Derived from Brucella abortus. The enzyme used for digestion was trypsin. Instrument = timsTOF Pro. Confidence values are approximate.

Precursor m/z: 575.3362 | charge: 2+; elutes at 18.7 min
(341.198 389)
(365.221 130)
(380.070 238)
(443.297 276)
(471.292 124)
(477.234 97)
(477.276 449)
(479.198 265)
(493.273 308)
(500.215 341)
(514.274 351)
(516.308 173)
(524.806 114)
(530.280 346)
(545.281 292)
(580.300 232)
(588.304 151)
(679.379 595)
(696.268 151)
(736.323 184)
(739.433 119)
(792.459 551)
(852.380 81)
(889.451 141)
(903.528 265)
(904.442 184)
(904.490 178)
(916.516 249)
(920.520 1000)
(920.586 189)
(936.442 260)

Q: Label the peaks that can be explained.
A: 365.221 (y3+), 493.273 (y4+), 580.300 (y5+), 679.379 (y6+), 792.459 (y7+), 920.520 (y8+), 524.806 (y9++), 471.292 (b4+), 443.297 (a4+)

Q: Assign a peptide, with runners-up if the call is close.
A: TKQLVSQFAK
Match confidence: secure
Alternatives: -

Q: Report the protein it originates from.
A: Large ribosomal subunit protein uL4 (rplD, Q57CQ9), residues 135 to 144.

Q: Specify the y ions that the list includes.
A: y3, y4, y5, y6, y7, y8 and y9.